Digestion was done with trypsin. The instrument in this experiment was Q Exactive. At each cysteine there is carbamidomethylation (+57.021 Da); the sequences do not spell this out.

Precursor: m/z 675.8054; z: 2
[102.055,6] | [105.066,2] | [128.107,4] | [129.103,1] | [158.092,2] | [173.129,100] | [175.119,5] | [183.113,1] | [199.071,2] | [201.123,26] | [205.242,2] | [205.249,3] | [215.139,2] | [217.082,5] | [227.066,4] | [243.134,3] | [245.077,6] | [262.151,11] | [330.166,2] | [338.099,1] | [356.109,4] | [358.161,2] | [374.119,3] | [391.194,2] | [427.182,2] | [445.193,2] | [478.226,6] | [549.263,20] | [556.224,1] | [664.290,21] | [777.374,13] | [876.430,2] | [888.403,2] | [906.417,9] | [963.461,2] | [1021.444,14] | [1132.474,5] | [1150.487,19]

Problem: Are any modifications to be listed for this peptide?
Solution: No, none.

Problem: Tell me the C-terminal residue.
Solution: Arginine, symbol R.

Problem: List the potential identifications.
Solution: SIEDELDASESR [confident]

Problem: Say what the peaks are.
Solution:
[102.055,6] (imm. E) | [105.066,2] (?) | [128.107,4] (?) | [129.103,1] (?) | [158.092,2] (y(1)-NH3) | [173.129,100] (a(2)) | [175.119,5] (y(1)) | [183.113,1] (b(2)-H2O) | [199.071,2] (SE-H2O internal) | [201.123,26] (b(2)) | [205.242,2] (?) | [205.249,3] (?) | [215.139,2] (IE-CO internal) | [217.082,5] (SE internal) | [227.066,4] (ED-H2O internal) | [243.134,3] (IE internal) | [245.077,6] (ED internal) | [262.151,11] (y(2)) | [330.166,2] (b(3)) | [338.099,1] (?) | [356.109,4] (EDE-H2O internal) | [358.161,2] (IED internal) | [374.119,3] (EDE internal) | [391.194,2] (y(3)) | [427.182,2] (b(4)-H2O) | [445.193,2] (b(4)) | [478.226,6] (y(4)) | [549.263,20] (y(5)) | [556.224,1] (b(5)-H2O) | [664.290,21] (y(6)) | [777.374,13] (y(7)) | [876.430,2] (?) | [888.403,2] (y(8)-H2O) | [906.417,9] (y(8)) | [963.461,2] (?) | [1021.444,14] (y(9)) | [1132.474,5] (y(10)-H2O) | [1150.487,19] (y(10))

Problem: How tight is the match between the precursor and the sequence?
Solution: From the calculated m/z, 675.8046, an error of +1.2 ppm follows.

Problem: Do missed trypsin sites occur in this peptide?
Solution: None present.